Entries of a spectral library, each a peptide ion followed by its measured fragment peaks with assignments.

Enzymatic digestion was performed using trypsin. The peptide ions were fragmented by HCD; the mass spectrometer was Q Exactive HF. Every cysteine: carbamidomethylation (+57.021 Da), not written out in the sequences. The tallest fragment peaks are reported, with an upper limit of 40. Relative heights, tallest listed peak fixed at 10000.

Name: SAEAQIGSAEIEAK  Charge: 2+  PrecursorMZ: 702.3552
127.09/535
129.10/760 = y(1)-H2O
131.08/1423 = a(2)
136.08/492
141.10/901
147.11/637 = y(1)
159.08/1833 = b(2)
169.10/995
175.12/1021
186.12/9272
200.10/515
201.09/574
212.10/485
214.12/4016
218.15/461 = y(2)
259.07/346
260.20/353
288.12/1385 = b(3)
311.13/377
327.20/743
329.18/328 = y(3)-H2O
347.19/406 = y(3)
359.16/692 = b(4)
372.16/396
460.28/428 = y(4)
487.21/356 = b(5)
580.28/543
651.32/624
747.39/334 = y(7)
752.37/751
787.37/350
804.41/2070 = y(8)
866.41/706
917.50/1064 = y(9)
946.44/676
963.46/10000
1028.53/316 = y(10)-NH3
1078.49/2191
1116.59/317 = y(11)
1191.58/1925
P(correct): 99%

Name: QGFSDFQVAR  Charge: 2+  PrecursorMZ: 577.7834
120.08/8345 = immonium F
129.10/7031
130.09/1506
136.08/10000
141.10/920
145.10/1249
147.11/2898
155.08/944
158.09/919 = a(2)
159.09/1703
168.08/1313 = b(2)-H2O
169.10/834
169.13/5166
171.11/885
173.09/983
173.13/1461
175.12/3977 = y(1)
185.16/1081
197.13/3442
223.11/1346
226.12/2032
235.11/906
283.14/942
340.16/1129
447.23/1173
544.32/1110
620.35/2034 = y(5)
676.30/909
730.40/1534
731.40/2192
735.38/1251 = y(6)
817.46/1077
822.41/1904 = y(7)
823.40/922
846.41/3293
894.46/1184
959.49/3875
969.48/1124 = y(8)
981.50/1923
1026.50/821 = y(9)
P(correct): 99%

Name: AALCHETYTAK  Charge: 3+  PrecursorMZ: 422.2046
127.09/1006
129.10/6938 = y(1)-H2O
130.09/3516 = y(1)-NH3
131.12/1821
133.04/1624 = immonium C(cam)
136.08/10000 = immonium Y
141.10/699
143.08/4673 = b(2)
145.10/936
147.11/4387 = y(1)
157.13/3042
158.09/695
169.10/2073
175.12/1436
185.13/606
186.12/1036
197.09/1323
214.12/1250
218.15/2217 = y(2)
221.10/616
228.63/795
232.14/1667
233.09/1299
249.10/489
250.12/3191
251.10/692
261.09/697
267.11/1700
278.11/534
279.10/511
298.10/1135
319.20/992 = y(3)
395.20/1605
509.25/4148
583.31/737 = y(5)
646.30/3022
712.34/1236 = y(6)
775.35/1566
849.42/1216 = y(7)
890.37/2462
P(correct): 99%

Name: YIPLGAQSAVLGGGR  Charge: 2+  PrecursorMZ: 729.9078
120.08/2776
129.10/1764
136.08/6099 = immonium Y
147.11/1409
157.13/645
159.09/900
169.13/737
171.11/771 = LG internal
175.12/1486 = y(1)
183.15/8799 = IP-CO internal
185.13/559
186.09/674
205.10/740
211.14/3555 = IP internal
226.16/845
244.17/4812
249.16/5679 = a(2)
268.17/2727 = PLG internal
277.15/1333 = b(2)
311.21/856
333.16/1133
339.20/1698 = PLGA internal
343.24/770
346.18/1691 = y(4)
459.27/1744 = y(5)
467.26/855 = PLGAQ internal
558.34/1543 = y(6)
591.83/1855 = y(13)²⁺
614.39/663
629.37/1821 = y(7)
716.41/4253 = y(8)
742.45/586
813.49/1401
844.46/3374 = y(9)
915.50/1775 = y(10)
972.52/10000 = y(11)
999.56/1091
1085.61/2460 = y(12)
1128.61/635
1182.66/5713 = y(13)
P(correct): 99%